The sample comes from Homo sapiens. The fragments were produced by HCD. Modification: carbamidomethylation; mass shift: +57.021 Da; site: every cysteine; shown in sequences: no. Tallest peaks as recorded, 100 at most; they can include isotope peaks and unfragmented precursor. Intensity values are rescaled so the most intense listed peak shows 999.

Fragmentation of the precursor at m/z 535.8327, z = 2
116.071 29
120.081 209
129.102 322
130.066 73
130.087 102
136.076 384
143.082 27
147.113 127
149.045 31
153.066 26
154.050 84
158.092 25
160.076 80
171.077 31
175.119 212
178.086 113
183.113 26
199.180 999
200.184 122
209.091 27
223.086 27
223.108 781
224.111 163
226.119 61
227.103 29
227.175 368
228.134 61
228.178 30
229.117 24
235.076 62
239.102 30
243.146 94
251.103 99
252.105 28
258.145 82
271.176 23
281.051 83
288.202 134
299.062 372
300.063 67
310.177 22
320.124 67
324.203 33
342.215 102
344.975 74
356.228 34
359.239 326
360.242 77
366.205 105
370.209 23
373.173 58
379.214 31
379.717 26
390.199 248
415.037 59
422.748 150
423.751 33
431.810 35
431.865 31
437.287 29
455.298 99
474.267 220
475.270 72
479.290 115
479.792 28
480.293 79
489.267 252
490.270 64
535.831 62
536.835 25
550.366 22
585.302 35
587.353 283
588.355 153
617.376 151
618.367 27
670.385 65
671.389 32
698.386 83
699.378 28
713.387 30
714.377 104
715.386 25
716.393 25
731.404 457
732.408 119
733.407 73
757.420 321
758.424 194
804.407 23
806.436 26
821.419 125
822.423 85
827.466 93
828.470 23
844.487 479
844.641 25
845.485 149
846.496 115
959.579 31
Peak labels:
y1-H2O	129.102
y1-NH3	130.087
y1	147.113
a2	199.180
a2 iso1	200.184
b2	227.175
b2 iso1	228.178
y2-H2O	258.145
internal-NKV	342.215
internal-INK	356.228
y6 2+	366.205
y3-NH3	373.173
y3	390.199
y7 2+	422.748
internal-INKV	455.298
y8 2+	479.290
y8 2+ iso1	479.792
y4	489.267
y4 iso1	490.270
p 2+	535.831
y6-H2O	713.387
y6-NH3	714.377
y6-NH3 iso1	715.386
y6	731.404
y6 iso1	732.408
y6 iso2	733.407
y7-NH3	827.466
y7-NH3 iso1	828.470
y7	844.487
y7 iso1	845.485
Putative peptide: LLINKVNEK (prob. 0.99)
Modified residues: none
Molecular formula: C48H87N13O14
Theoretical neutral mass: 1069.6495 Da
Precursor mass error: +1.2 ppm
Backbone bonds with an ion: 6 of 8
From protein: Guanine deaminase (GDA, Q9Y2T3)
Species: Homo sapiens
Measured neutral mass: 1069.651 Da
Order taken from the database: N4-K5, N7-E8